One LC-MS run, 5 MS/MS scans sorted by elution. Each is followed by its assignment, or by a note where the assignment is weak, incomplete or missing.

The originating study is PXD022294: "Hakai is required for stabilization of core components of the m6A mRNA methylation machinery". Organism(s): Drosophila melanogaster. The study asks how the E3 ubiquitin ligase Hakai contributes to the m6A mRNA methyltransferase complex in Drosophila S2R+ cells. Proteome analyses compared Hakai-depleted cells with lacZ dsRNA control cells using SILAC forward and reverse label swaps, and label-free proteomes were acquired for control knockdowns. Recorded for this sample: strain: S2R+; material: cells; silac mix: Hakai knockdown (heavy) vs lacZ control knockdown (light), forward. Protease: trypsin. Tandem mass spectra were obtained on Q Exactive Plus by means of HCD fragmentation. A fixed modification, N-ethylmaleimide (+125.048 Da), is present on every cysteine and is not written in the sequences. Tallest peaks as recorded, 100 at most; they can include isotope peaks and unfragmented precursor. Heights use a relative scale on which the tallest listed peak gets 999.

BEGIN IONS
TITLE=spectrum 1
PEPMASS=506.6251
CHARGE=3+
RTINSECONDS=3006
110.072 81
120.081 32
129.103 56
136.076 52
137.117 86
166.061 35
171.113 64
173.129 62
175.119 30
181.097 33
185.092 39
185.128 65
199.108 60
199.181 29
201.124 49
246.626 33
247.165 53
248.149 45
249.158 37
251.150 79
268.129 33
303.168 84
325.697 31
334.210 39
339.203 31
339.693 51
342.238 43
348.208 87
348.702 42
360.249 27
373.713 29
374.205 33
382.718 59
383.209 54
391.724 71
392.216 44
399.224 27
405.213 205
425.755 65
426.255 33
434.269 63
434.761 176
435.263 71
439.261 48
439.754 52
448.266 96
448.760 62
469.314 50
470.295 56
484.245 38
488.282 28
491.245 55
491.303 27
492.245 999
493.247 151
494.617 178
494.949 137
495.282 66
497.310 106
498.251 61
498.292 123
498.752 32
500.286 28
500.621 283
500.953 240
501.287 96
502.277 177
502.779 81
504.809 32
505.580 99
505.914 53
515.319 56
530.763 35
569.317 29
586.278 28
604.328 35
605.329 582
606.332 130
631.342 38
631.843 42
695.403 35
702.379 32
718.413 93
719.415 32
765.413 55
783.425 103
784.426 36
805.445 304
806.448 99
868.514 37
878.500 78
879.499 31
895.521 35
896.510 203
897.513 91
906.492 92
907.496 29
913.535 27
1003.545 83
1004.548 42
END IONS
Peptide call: QK(+8)IHPTSIISGYR(+10)
Confidence: secure
Modifications: a heavy SILAC label on K2 and a heavy SILAC label on R13
Intensity explained: 69%
Peak labels: 110.072: Imm-H | 136.076: Imm-Y | 171.113: internal-PT-CO | 173.129: internal-SI-CO | 181.097: internal-PT-H2O | 185.128: y1+ | 199.108: internal-PT | 201.124: internal-SI | 246.626: y4++ | 247.165: b2-H2O+ | 248.149: b2-NH3+ | 249.158: b4-H2O++ | 251.150: internal-IH | 303.168: y5++ | 348.208: b6-H2O++ | 348.702: b6-NH3++ | 360.249: b3-H2O+ | 391.724: b7-H2O++ | 392.216: b7-NH3++ | 399.224: internal-PTSI | 405.213: y3+ | 448.266: b8-H2O++ | 448.760: b8-NH3++ | 492.245: y4+ | 493.247: y4+ 13C | 497.310: b4-H2O+ | 498.292: b4-NH3+ | 500.621: precursor-H2O+++ | 500.953: precursor-H2O+++ 13C | 501.287: precursor-H2O+++ 13C2 | 502.277: y9++ | 502.779: y9++ 13C | 504.809: b9-H2O++ | 515.319: b4+ | 605.329: y5+ | 606.332: y5+ 13C | 695.403: y12++ | 718.413: y6+ | 719.415: y6+ 13C | 783.425: b7-NH3+ | 784.426: b7-NH3+ 13C | 805.445: y7+ | 806.448: y7+ 13C | 895.521: b8-H2O+ | 896.510: b8-NH3+ | 897.513: b8-NH3+ 13C | 906.492: y8+ | 907.496: y8+ 13C | 913.535: b8+ | 1003.545: y9+ | 1004.548: y9+ 13C

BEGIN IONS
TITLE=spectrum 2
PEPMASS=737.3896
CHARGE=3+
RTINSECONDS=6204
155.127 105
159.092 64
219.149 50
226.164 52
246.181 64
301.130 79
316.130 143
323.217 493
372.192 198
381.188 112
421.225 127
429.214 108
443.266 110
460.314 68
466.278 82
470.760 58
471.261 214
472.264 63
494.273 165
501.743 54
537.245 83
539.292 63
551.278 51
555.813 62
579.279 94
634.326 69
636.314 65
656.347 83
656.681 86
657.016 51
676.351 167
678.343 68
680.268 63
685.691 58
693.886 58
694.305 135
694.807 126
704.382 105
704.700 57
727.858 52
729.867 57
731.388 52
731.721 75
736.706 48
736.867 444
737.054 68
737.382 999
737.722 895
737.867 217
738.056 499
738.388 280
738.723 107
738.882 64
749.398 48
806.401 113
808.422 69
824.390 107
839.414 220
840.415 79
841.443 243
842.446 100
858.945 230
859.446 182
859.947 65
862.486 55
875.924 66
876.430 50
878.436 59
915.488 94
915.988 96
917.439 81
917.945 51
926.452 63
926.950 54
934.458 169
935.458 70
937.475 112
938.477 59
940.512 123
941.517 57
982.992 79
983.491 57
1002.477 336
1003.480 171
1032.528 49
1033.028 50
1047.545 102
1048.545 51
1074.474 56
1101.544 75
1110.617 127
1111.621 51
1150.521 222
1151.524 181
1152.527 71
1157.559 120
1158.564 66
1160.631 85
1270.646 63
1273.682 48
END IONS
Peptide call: VGSHITGGDLYGLVHEN(deam)TLVK
Confidence: secure
Modifications: deamidation on N17
Intensity explained: 55%
Peak labels: 246.181: y2+ | 381.188: b4+ | 421.225: y7++ | 460.314: y4+ | 466.278: a5+ | 470.760: y8++ | 494.273: b5+ | 555.813: y10++ | 579.279: b12++ | 634.326: b7-H2O+ | 656.347: y18+++ | 656.681: y18+++ 13C | 657.016: y18+++ 13C2 | 676.351: b14-H2O++ | 693.886: y12++ | 704.382: y6+ | 731.388: precursor-H2O+++ | 731.721: precursor-H2O+++ 13C | 737.382: precursor+++ | 737.722: precursor+++ 13C | 738.056: precursor+++ 13C2 | 738.388: precursor+++ 13C3 | 808.422: y15++ | 824.390: b9+ | 841.443: y7+ | 842.446: y7+ 13C | 858.945: y16++ | 859.446: y16++ 13C | 859.947: y16++ 13C2 | 875.924: b17++ | 876.430: b17++ 13C | 915.488: y17++ | 915.988: y17++ 13C | 917.439: b18-H2O++ | 917.945: b18-H2O++ 13C | 926.452: b18++ | 926.950: b18++ 13C | 937.475: b10+ | 938.477: b10+ 13C | 940.512: y8+ | 941.517: y8+ 13C | 982.992: b19++ | 983.491: b19++ 13C | 1032.528: b20++ | 1033.028: b20++ 13C | 1110.617: y10+ | 1111.621: y10+ 13C | 1157.559: b12+ | 1158.564: b12+ 13C | 1270.646: b13+ | 1273.682: y11+

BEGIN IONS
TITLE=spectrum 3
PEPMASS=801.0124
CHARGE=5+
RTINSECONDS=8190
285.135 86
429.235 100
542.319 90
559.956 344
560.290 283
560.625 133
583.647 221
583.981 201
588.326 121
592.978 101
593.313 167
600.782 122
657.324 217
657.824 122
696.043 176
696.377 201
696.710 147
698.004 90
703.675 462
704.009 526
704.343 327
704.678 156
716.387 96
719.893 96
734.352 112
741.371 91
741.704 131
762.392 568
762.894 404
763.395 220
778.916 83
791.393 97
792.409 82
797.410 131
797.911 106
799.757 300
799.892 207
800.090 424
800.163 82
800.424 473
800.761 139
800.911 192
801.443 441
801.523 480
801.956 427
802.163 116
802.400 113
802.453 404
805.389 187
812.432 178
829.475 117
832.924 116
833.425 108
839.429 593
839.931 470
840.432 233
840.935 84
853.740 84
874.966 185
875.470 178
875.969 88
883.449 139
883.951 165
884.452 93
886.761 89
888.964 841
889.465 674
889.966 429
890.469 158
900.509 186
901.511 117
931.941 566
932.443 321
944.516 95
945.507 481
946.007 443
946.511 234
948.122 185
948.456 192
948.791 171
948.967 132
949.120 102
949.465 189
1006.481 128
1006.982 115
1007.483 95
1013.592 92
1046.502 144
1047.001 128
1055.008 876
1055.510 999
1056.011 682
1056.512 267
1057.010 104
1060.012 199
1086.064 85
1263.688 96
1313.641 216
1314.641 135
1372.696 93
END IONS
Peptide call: HFVIHENEGHLPLPGVLPDMTANTDSYIALQHIYR via the M+3 peak
Confidence: secure
Modifications: none
Intensity explained: 62%
Peak labels: 285.135: b2+ | 559.956: b15+++ | 560.290: b15+++ 13C | 560.625: b15+++ 13C2 | 588.326: y4+ | 592.978: b16+++ | 593.313: b16+++ 13C | 600.782: b10++ | 657.324: b11++ | 657.824: b11++ 13C | 703.675: y18+++ | 704.009: y18+++ 13C | 704.343: y18+++ 13C2 | 704.678: y18+++ 13C3 | 716.387: y5+ | 741.371: y19+++ | 741.704: y19+++ 13C | 762.392: b13++ | 762.894: b13++ 13C | 763.395: b13++ 13C2 | 797.410: y13++ | 797.911: y13++ 13C | 829.475: y6+ | 832.924: y14++ | 833.425: y14++ 13C | 839.429: b15++ | 839.931: b15++ 13C | 840.432: b15++ 13C2 | 840.935: b15++ 13C3 | 883.449: y15++ | 883.951: y15++ 13C | 884.452: y15++ 13C2 | 888.964: b16++ | 889.465: b16++ 13C | 889.966: b16++ 13C2 | 890.469: b16++ 13C3 | 900.509: y7+ | 901.511: y7+ 13C | 945.507: b17++ | 946.007: b17++ 13C | 946.511: b17++ 13C2 | 1006.481: b8+ | 1007.483: b8+ 13C | 1013.592: y8+ | 1046.502: y18-NH3++ | 1047.001: y18-NH3++ 13C | 1055.008: y18++ | 1055.510: y18++ 13C | 1056.011: y18++ 13C2 | 1056.512: y18++ 13C3 | 1263.688: y10+ | 1313.641: b11+ | 1314.641: b11+ 13C

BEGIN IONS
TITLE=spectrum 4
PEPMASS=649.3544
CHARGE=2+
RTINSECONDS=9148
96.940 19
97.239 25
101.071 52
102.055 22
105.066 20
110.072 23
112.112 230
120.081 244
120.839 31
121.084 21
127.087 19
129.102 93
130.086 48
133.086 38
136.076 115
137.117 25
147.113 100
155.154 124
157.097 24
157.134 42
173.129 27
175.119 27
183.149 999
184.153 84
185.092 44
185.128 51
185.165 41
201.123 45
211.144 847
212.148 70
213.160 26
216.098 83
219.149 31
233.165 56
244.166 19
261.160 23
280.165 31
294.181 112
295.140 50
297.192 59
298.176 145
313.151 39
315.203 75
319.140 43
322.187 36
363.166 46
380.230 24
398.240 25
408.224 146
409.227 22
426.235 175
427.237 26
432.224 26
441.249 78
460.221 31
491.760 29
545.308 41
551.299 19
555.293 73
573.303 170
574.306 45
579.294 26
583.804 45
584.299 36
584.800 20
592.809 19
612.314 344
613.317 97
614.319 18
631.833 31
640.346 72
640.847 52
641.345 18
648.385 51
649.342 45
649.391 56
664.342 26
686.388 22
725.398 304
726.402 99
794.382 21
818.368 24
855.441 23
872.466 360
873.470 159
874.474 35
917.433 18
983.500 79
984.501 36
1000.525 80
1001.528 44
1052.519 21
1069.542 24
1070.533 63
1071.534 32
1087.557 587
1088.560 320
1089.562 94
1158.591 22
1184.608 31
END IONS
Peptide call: (+26)-LASQFIGNFFK
Confidence: favoured
Peak labels: 101.071: Imm-Q | 112.112: a1+ | 120.081: Imm-F | 121.084: Imm-F 13C | 129.102: y1-H2O+ | 130.086: y1-NH3+ | 147.113: y1+ | 183.149: a2+ | 184.153: a2+ 13C | 211.144: b2+ | 212.148: b2+ 13C | 216.098: internal-SQ | 233.165: internal-FI-CO | 261.160: internal-FI | 280.165: b3-H2O+ | 294.181: y2+ | 298.176: b3+ | 319.140: internal-GNF | 363.166: internal-SQF | 398.240: a4+ | 408.224: b4-H2O+ | 409.227: b4-H2O+ 13C | 426.235: b4+ | 427.237: b4+ 13C | 432.224: internal-FIGN | 441.249: y3+ | 545.308: a5+ | 555.293: y4+ | 573.303: b5+ | 574.306: b5+ 13C | 612.314: y5+ | 613.317: y5+ 13C | 614.319: y5+ 13C2 | 640.346: precursor-H2O++ | 640.847: precursor-H2O++ 13C | 641.345: precursor-H2O++ 13C2 | 686.388: b6+ | 725.398: y6+ | 726.402: y6+ 13C | 855.441: y7-NH3+ | 872.466: y7+ | 873.470: y7+ 13C | 874.474: y7+ 13C2 | 983.500: y8-NH3+ | 984.501: y8-NH3+ 13C | 1000.525: y8+ | 1001.528: y8+ 13C | 1069.542: y9-H2O+ | 1070.533: y9-NH3+ | 1071.534: y9-NH3+ 13C | 1087.557: y9+ | 1088.560: y9+ 13C | 1089.562: y9+ 13C2 | 1158.591: y10+

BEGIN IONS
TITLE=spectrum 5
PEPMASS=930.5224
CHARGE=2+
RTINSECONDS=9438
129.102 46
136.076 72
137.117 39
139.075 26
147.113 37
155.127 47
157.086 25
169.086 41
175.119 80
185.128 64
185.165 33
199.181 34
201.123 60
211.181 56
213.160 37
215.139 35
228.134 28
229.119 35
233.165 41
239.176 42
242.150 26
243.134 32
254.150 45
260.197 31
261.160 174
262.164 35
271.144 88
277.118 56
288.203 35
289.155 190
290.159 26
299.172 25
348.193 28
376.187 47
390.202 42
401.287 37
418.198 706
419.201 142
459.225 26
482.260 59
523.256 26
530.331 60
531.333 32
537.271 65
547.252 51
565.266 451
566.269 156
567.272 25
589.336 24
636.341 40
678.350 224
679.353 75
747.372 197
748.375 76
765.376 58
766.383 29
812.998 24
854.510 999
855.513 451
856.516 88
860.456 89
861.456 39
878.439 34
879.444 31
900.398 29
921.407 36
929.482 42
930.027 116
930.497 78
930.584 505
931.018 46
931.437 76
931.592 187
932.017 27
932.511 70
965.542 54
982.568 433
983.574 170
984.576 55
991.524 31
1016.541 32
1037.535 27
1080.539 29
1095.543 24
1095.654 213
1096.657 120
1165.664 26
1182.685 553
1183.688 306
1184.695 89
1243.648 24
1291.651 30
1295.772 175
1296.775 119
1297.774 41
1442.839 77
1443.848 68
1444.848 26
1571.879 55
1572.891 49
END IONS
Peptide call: (ac)-VFEFLSLQPQVELLR
Confidence: probable
Modifications: acetylation on the N-terminus
Intensity explained: 76%
Peak labels: 175.119: y1+ | 201.123: internal-LS | 215.139: internal-EL-CO | 228.134: internal-QV | 229.119: internal-VE | 242.150: internal-LQ | 243.134: internal-EL | 261.160: a2+ | 262.164: a2+ 13C | 271.144: b2-H2O+ | 277.118: internal-FE | 288.203: y2+ | 289.155: b2+ | 290.159: b2+ 13C | 348.193: internal-FLS | 390.202: a3+ | 401.287: y3+ | 418.198: b3+ | 419.201: b3+ 13C | 530.331: y4+ | 531.333: y4+ 13C | 537.271: a4+ | 547.252: b4-H2O+ | 565.266: b4+ | 566.269: b4+ 13C | 567.272: b4+ 13C2 | 678.350: b5+ | 679.353: b5+ 13C | 747.372: b6-H2O+ | 748.375: b6-H2O+ 13C | 765.376: b6+ | 766.383: b6+ 13C | 854.510: y7+ | 855.513: y7+ 13C | 856.516: y7+ 13C2 | 860.456: b7-H2O+ | 861.456: b7-H2O+ 13C | 965.542: y8-NH3+ | 982.568: y8+ | 983.574: y8+ 13C | 984.576: y8+ 13C2 | 1095.654: y9+ | 1096.657: y9+ 13C | 1165.664: y10-NH3+ | 1182.685: y10+ | 1183.688: y10+ 13C | 1184.695: y10+ 13C2 | 1295.772: y11+ | 1296.775: y11+ 13C | 1297.774: y11+ 13C2 | 1442.839: y12+ | 1443.848: y12+ 13C | 1444.848: y12+ 13C2 | 1571.879: y13+ | 1572.891: y13+ 13C